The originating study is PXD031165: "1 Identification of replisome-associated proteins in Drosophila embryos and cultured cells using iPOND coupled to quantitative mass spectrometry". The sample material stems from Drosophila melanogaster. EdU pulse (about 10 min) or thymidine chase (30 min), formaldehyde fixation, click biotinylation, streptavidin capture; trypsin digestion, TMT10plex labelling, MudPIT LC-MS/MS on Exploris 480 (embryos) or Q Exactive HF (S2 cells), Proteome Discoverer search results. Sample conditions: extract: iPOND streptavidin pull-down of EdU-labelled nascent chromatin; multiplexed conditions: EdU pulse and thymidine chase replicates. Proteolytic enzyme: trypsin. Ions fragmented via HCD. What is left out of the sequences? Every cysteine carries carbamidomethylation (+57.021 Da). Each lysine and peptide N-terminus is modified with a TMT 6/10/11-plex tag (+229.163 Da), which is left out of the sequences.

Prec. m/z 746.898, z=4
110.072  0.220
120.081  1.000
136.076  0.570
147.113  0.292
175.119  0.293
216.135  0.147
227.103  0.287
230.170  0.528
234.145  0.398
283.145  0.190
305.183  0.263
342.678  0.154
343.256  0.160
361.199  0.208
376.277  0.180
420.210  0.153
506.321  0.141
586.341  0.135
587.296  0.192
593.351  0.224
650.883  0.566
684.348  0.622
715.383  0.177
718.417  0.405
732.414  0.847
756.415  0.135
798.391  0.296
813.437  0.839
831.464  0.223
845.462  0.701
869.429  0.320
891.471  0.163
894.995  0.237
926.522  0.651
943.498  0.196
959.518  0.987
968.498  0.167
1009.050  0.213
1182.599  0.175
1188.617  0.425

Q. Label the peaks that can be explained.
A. {"175.12": "y1 +R", "361.20": "y2 +W", "587.30": "y4 +PE", "684.35": "y5 +P", "342.68": "y5++", "798.39": "y6 +N", "869.43": "y7 +A", "968.50": "y8 +V", "586.34": "b3 +EVQ", "715.38": "b4 +E", "943.50": "b6 +LD", "650.88": "b7++ +K", "732.41": "b8++ +Y", "845.46": "b10++ +PE", "895.00": "b11++ +V", "959.52": "b12++ +E", "1009.05": "b13++ +V", "227.10": "int(PE)", "136.08": "immonium Y", "230.17": "whole tag"}

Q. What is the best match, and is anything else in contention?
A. EVQELDKYPEVEVVANPPEWR
Match confidence: 99%

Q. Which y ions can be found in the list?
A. y1, y2, y4, y5, y6, y7 and y8.

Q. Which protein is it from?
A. Large ribosomal subunit protein mL49 (mRpL49, Q9VYI3), residues 39 to 59.

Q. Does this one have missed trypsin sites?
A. 1, located after K7.